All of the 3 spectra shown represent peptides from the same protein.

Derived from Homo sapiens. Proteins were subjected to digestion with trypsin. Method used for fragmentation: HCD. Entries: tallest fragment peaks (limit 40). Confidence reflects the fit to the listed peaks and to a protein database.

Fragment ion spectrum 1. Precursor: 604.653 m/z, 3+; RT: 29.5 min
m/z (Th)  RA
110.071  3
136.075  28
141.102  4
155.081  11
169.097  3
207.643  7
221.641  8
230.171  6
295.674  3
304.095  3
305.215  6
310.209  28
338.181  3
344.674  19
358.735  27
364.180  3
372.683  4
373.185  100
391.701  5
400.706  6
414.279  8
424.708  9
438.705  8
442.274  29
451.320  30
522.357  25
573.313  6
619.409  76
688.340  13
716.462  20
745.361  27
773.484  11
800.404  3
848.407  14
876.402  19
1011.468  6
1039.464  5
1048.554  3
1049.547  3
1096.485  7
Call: (tmtpro)-HMDGMYGPPAK(tmtpro)
Certainty: very high
Labelled peaks: y1 (451.320), y2 (522.357), y3 (619.409), y3++ (310.209), y4 (716.462), y4++ (358.735), y5 (773.484), b1 (442.274), b1++ (221.641), b2 (573.313), b3 (688.340), b3++ (344.674), b4 (745.361), b4++ (373.185), b5 (876.402), b5++ (438.705), b6 (1039.464), b7 (1096.485), b4-H2O++ (364.180), a1 (414.279), a5 (848.407), a6 (1011.468), PA-CO internal (141.102), GP internal (155.081), PA internal (169.097), MDG internal (304.095), Imm-H (110.071), Imm-Y (136.075), intact tag (305.215)

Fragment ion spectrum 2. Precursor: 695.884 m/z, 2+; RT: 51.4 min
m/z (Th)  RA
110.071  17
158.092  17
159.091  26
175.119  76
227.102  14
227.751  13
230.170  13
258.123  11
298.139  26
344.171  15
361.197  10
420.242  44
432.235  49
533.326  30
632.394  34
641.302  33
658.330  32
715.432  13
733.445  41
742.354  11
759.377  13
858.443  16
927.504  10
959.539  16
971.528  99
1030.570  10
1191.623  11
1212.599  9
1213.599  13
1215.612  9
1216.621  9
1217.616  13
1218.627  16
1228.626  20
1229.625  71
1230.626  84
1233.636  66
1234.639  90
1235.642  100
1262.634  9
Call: (tmtpro)-DIVTPEAWR
Certainty: very high
Labelled peaks: y1 (175.119), y2 (361.197), y3 (432.235), y5 (658.330), y6 (759.377), y7 (858.443), y8 (971.528), b1 (420.242), b2 (533.326), b3 (632.394), b4 (733.445), b6 (959.539), b7 (1030.570), y1-NH3 (158.092), y2-NH3 (344.171), y5-NH3 (641.302), y6-NH3 (742.354), b4-H2O (715.432), PE internal (227.102), AW internal (258.123), PEA internal (298.139), Imm-W (159.091)

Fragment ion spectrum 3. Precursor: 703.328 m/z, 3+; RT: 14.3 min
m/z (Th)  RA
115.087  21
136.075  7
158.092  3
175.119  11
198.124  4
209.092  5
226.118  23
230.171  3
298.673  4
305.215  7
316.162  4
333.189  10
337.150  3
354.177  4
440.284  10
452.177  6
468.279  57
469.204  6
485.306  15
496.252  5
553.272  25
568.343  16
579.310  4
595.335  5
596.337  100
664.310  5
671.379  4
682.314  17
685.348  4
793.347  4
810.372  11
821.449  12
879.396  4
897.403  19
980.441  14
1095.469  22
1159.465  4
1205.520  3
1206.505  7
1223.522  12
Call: (tmtpro)-YQPQQDM(ox)SQEGYGTR
Certainty: very high
Labelled peaks: y1 (175.119), y3 (333.189), y4 (496.252), y5 (553.272), y6 (682.314), y7 (810.372), y8 (897.403), y10 (1159.465), b1 (468.279), b2 (596.337), b4 (821.449), y1-NH3 (158.092), y3-NH3 (316.162), y6-H2O (664.310), y7-NH3 (793.347), y8-H2O (879.396), y9-CH4SO (980.441), y10-CH4SO (1095.469), y11-CH4SO (1223.522), b2-NH3 (579.310), a1 (440.284), a2 (568.343), QP-CO internal (198.124), QP internal (226.118), QPQ internal (354.177), PQQD internal (469.204), Imm-Y (136.075), intact tag (305.215)

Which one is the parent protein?
AT-rich interactive domain-containing protein 1B (ARID1B, Q8NFD5).